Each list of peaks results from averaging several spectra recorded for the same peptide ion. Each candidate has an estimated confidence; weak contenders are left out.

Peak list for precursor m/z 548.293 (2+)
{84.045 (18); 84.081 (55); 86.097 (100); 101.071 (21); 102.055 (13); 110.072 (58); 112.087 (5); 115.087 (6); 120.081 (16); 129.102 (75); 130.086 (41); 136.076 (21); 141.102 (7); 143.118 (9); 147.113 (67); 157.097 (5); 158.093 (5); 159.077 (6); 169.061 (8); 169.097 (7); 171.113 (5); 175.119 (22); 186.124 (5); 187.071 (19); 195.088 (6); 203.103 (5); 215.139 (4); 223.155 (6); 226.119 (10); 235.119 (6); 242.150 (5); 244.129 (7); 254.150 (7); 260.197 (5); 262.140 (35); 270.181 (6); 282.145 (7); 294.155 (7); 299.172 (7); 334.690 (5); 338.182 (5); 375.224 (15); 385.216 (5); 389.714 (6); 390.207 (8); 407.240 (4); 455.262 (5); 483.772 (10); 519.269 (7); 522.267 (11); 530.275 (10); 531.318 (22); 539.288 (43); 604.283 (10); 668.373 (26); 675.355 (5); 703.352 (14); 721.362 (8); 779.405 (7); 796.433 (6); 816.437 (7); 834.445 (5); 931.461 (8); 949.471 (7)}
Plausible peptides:
* EGLQHGVLDK, 99%
Molecular formula: C47H78N14O16 | Backbone bonds with an ion: 8 of 9 | Organism: Escherichia coli | Order not shown by the fragments: G6-V7
Ion assignments:
{84.045 (18) <imm. E-H2O>; 84.081 (55) <imm. K-NH3>; 86.097 (100) <imm. L/I>; 101.071 (21) <imm. Q>; 102.055 (13) <a1>; 110.072 (58) <imm. H>; 112.087 (5) <unassigned>; 115.087 (6) <unassigned>; 120.081 (16) <unassigned>; 129.102 (75) <y1-H2O>; 130.086 (41) <y1-NH3>; 136.076 (21) <unassigned>; 141.102 (7) <unassigned>; 143.118 (9) <internal GL-CO>; 147.113 (67) <y1>; 157.097 (5) <internal GV>; 158.093 (5) <unassigned>; 159.077 (6) <a2>; 169.061 (8) <b2-H2O>; 169.097 (7) <unassigned>; 171.113 (5) <internal GL>; 175.119 (22) <unassigned>; 186.124 (5) <unassigned>; 187.071 (19) <b2>; 195.088 (6) <internal HG>; 203.103 (5) <unassigned>; 215.139 (4) <unassigned>; 223.155 (6) <unassigned>; 226.119 (10) <unassigned>; 235.119 (6) <unassigned>; 242.150 (5) <internal LQ>; 244.129 (7) <y2-H2O>; 254.150 (7) <unassigned>; 260.197 (5) <unassigned>; 262.140 (35) <y2>; 270.181 (6) <internal GVL>; 282.145 (7) <b3-H2O>; 294.155 (7) <internal HGV>; 299.172 (7) <internal GLQ>; 334.690 (5) <y6++>; 338.182 (5) <unassigned>; 375.224 (15) <y3>; 385.216 (5) <unassigned>; 389.714 (6) <y7-H2O++>; 390.207 (8) <y7-NH3++>; 407.240 (4) <internal HGVL>; 455.262 (5) <y8++>; 483.772 (10) <y9++>; 519.269 (7) <unassigned>; 522.267 (11) <unassigned>; 530.275 (10) <unassigned>; 531.318 (22) <y5>; 539.288 (43) <prec-H2O++>; 604.283 (10) <b6-H2O>; 668.373 (26) <y6>; 675.355 (5) <unassigned>; 703.352 (14) <b7-H2O>; 721.362 (8) <b7>; 779.405 (7) <y7-NH3>; 796.433 (6) <y7>; 816.437 (7) <b8-H2O>; 834.445 (5) <b8>; 931.461 (8) <b9-H2O>; 949.471 (7) <b9>}

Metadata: The sample is from Escherichia coli. Fragmentation was carried out by HCD.